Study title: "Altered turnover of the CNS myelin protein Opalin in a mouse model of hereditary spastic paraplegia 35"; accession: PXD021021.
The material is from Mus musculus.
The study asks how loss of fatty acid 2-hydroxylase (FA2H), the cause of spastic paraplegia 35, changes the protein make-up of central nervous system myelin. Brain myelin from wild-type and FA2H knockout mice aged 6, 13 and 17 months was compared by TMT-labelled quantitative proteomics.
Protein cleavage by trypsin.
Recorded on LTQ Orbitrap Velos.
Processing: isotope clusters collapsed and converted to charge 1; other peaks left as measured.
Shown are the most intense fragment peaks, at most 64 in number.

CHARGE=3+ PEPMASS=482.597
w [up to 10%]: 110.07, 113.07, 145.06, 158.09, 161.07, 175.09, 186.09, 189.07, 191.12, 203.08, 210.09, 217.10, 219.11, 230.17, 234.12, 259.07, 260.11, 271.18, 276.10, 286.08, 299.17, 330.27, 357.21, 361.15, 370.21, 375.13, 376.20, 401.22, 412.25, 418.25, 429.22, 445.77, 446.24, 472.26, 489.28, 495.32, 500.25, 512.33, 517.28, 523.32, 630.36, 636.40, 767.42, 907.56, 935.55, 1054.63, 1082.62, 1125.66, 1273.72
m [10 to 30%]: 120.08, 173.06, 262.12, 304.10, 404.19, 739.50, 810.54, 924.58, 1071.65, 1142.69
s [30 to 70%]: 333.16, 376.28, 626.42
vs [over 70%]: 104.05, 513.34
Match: DGMAFNALIHK[+229.1629]
Chance of being right: 99%
Other contenders: none
Mods: a TMT 6/10/11-plex tag on K11
Chemical formula: C62[13C]4H105N16[15N]O17S
Theoretical neutral mass: 1444.7700 Da
Matched intensity: 90%
Backbone bonds with an ion: 9 of 10
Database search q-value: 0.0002
From protein: Spectrin beta chain, non-erythrocytic 1 (Sptbn1, Q62261)
Protein's organism: Mus musculus
Measured neutral mass: 1444.769 Da
Identified fragments:
y1	376.28
y2	513.34
y3	626.42
y4	739.50
y5	810.54
y6	924.58
y7	1071.65
y8	1142.69
y9	1273.72
b2	173.06
b3	304.10
b4	375.13
y2-H2O	495.32
y6-NH3	907.56
y7-NH3	1054.63
y8-NH3	1125.66
b3-H2O	286.08
a2	145.06
a3	276.10
internal NA-CO	158.09
internal GM-CO	161.07
internal MA-CO	175.09
internal NA	186.09
internal GM	189.07
internal AF-CO	191.12
internal MA	203.08
internal AF	219.11
internal FN-CO	234.12
internal GMA	260.11
internal FN	262.12
internal NAL	299.17
internal AFN	333.16
internal AFNA	404.19
internal NALI	412.25
internal FNAL	446.24
imm M	104.05
imm H	110.07
imm F	120.08
whole tag	230.17